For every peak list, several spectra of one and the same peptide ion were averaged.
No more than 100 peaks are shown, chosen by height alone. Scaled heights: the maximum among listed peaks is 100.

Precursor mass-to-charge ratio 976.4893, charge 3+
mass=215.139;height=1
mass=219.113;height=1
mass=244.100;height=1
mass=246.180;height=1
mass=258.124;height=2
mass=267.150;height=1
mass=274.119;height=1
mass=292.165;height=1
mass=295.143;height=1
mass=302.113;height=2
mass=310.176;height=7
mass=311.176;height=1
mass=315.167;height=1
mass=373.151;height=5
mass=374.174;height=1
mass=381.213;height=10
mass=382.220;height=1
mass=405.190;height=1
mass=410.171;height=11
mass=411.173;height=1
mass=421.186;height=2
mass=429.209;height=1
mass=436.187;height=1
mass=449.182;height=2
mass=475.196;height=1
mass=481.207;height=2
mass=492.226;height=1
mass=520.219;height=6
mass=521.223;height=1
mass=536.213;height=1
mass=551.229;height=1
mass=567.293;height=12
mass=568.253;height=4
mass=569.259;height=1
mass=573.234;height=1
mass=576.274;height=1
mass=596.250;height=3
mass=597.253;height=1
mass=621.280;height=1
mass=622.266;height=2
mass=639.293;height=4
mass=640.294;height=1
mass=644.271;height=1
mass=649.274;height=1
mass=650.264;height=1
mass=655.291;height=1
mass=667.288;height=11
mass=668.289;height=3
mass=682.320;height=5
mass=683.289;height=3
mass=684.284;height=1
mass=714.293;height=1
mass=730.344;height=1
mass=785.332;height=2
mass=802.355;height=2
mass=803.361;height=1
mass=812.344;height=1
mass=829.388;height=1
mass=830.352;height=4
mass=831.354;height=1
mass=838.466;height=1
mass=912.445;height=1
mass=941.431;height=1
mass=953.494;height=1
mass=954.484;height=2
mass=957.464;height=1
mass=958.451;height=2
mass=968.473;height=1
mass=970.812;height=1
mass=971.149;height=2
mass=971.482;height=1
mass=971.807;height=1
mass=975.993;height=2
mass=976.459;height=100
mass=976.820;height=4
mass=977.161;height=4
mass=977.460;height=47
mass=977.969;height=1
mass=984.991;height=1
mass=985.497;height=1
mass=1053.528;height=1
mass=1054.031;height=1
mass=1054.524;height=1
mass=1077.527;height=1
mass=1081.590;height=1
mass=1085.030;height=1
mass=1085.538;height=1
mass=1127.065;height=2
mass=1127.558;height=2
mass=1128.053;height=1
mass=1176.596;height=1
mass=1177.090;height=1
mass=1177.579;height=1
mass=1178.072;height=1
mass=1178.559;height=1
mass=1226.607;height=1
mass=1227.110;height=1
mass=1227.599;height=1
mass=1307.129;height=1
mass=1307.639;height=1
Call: NSLNFVFHGGSGSTAQEIKDSVSYGVVK
ID confidence: high, 90%
Modifications: none | Formula: C129H199N35O43 | Matched intensity: 8% | Backbone bonds with an ion: 10 of 27 | Source protein: Fructose-bisphosphate aldolase class 2 (fbaA, P0AB71) | Position in protein: 258-285 | Protein's organism: Escherichia coli | Stretches of unproven order: N1-L3, G9-I18, S21-V26, V27-K28
Peak labels: 1127.558 y22^2 M+1, 1127.065 y22^2, 954.484 y9 M+1, 971.149 parent-17^3 M+1, 971.482 parent-17^3 M+2, 985.497 y20^2 M+1, 1053.528 y21^2, 953.494 y9, 1054.031 y21^2 M+1, 1081.590 y10, 970.812 parent-17^3, 984.991 y20^2, 1128.053 y22^2 M+2, 1176.596 y23^2, 1178.072 y23^2 M+3, 1177.090 y23^2 M+1, 1177.579 y23^2 M+2, 1054.524 y21^2 M+2, 246.180 y2, 730.344 b15-17^2, 315.167 b3, 971.807 parent-17^3 M+3, 576.274 b5, 838.466 y8, 429.209 b4

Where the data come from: The specimen is from Escherichia coli. Note that fragmentation was by HCD.